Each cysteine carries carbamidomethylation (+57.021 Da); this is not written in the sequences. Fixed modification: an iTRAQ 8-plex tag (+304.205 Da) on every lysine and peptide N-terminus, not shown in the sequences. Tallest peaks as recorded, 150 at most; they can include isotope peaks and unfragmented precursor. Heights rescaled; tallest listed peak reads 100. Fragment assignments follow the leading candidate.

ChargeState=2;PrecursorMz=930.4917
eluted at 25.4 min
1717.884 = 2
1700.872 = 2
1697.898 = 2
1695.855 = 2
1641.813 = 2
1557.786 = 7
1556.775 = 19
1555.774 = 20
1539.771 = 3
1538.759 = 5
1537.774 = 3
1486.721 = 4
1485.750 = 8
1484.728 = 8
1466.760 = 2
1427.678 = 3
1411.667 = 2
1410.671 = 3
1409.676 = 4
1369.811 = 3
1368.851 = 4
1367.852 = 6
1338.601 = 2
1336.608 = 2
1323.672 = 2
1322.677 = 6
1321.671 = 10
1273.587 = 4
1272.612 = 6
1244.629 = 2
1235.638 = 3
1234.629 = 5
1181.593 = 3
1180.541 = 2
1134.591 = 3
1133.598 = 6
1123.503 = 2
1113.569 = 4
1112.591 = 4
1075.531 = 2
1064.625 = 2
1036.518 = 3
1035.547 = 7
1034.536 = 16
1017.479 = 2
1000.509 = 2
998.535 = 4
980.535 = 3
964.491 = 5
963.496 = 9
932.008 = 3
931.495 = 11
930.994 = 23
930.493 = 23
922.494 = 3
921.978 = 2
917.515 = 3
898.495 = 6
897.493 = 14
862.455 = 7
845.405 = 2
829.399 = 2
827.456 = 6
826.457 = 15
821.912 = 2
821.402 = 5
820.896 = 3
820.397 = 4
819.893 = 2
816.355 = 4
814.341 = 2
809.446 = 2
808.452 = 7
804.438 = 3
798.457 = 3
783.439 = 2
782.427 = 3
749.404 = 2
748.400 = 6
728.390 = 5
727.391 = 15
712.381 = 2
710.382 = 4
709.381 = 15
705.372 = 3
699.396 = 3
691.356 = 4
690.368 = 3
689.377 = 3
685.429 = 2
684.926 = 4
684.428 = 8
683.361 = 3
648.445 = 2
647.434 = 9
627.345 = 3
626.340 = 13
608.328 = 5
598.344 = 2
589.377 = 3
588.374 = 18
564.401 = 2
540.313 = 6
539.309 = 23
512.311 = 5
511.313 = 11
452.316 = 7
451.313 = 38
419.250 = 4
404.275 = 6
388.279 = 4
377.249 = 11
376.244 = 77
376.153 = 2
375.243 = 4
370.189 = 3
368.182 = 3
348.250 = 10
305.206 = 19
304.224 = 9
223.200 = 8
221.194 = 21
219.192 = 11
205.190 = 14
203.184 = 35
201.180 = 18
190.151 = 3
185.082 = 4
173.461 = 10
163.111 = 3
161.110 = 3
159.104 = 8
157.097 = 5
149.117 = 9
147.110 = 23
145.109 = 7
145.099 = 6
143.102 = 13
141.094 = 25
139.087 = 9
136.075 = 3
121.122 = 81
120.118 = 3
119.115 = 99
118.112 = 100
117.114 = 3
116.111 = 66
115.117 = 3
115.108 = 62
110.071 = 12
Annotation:
451.313	y1 +K
588.374	y2 +H
748.400	y3 +C
862.455	y4 +N
963.496	y5 +T
1034.536	y6 +A
1133.598	y7 +V
1234.629	y8 +T
1321.671	y9 +S
1484.728	y10 +Y
376.244	b1 +A
539.309	b2 +Y
626.340	b3 +S
727.391	b4 +T
826.457	b5 +V
897.493	b6 +A
998.535	b7 +T
1112.591	b8 +N
1272.612	b9 +C
1409.676	b10 +H
845.405	y4-17
1466.760	y10-18
608.328	b3-18
709.381	b4-18
808.452	b5-18
980.535	b7-18
348.250	a1
511.313	a2
598.344	a3
699.396	a4
798.457	a5
921.978	prec-17^2+
930.493	prec^2+
110.071	immonium H
136.075	immonium Y
115.108	tag reporter
115.117	tag reporter
116.111	tag reporter
117.114	tag reporter
118.112	tag reporter
119.115	tag reporter
120.118	tag reporter
121.122	tag reporter
377.249	b1 13C
452.316	y1 13C
540.313	b2 13C
589.377	y2 13C
627.345	b3 13C
710.382	b4-18 13C
728.390	b4 13C
749.404	y3 13C
827.456	b5 13C
898.495	b6 13C
930.994	prec^2+ 13C
931.495	prec^2+ 13C2
964.491	y5 13C
1035.547	y6 13C
1134.591	y7 13C
1235.638	y8 13C
1322.677	y9 13C
1323.672	y9 13C2
1410.671	b10 13C
1411.667	b10 13C2
Sequences that fit: {"AYSTVATNCHK": "very strong"}
PTMs: only the fixed ones
Chemical formula: C66[13C]14H130N22[15N]2O24S
Calculated monoisotopic mass: 1858.9821 Da

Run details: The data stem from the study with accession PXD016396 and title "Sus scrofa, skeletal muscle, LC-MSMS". The origin of the sample is Sus scrofa domesticus. Proteolysis: trypsin. Instrument: Orbitrap Fusion (fragmentation by HCD).